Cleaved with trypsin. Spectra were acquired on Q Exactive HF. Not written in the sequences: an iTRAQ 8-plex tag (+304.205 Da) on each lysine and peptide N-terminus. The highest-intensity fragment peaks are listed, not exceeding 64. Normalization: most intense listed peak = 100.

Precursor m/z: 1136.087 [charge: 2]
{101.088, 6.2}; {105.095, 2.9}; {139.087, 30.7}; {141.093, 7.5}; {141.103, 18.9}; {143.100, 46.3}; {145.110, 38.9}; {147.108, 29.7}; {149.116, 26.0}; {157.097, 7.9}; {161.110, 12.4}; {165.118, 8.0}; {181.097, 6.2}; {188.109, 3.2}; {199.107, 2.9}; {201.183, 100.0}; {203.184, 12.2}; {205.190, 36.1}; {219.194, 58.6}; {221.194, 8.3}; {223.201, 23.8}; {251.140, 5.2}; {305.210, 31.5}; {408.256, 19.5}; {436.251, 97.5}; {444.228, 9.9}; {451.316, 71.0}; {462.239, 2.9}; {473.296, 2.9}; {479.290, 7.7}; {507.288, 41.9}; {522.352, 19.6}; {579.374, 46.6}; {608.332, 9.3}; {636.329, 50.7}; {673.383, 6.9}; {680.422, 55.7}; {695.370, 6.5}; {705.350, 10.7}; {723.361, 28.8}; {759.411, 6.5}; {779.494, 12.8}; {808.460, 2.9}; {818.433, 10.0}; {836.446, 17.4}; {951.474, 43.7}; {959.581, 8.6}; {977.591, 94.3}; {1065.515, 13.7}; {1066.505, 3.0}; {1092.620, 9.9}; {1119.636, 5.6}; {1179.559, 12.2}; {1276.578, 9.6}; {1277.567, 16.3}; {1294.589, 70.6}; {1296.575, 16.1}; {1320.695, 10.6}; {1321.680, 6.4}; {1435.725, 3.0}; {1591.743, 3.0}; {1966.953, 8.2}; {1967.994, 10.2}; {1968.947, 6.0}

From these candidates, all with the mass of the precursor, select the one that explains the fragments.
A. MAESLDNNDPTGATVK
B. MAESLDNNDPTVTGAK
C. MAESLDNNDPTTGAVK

MAESLDNNDPTVTGAK (B). b and y ions that find a matching peak: 16 for A, 20 for B and 16 for C.

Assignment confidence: secure
Fragment assignments: 181.097 (int(PT-H2O)), 199.107 (int(PT)), 305.210 (tag ion), 408.256 (a1), 436.251 (b1), 451.316 (y1), 479.290 (a2), 507.288 (b2), 522.352 (y2), 579.374 (y3), 608.332 (a3), 636.329 (b3), 680.422 (y4), 695.370 (a4), 705.350 (b4-H2O), 723.361 (b4), 779.494 (y5), 818.433 (y13++), 836.446 (b5), 951.474 (b6), 959.581 (y7-H2O), 977.591 (y7), 1065.515 (b7), 1092.620 (y8), 1179.559 (b8), 1276.578 (b9-H2O), 1277.567 (b9-NH3), 1294.589 (b9), 1320.695 (y10), 1435.725 (y11), 1591.743 (b12)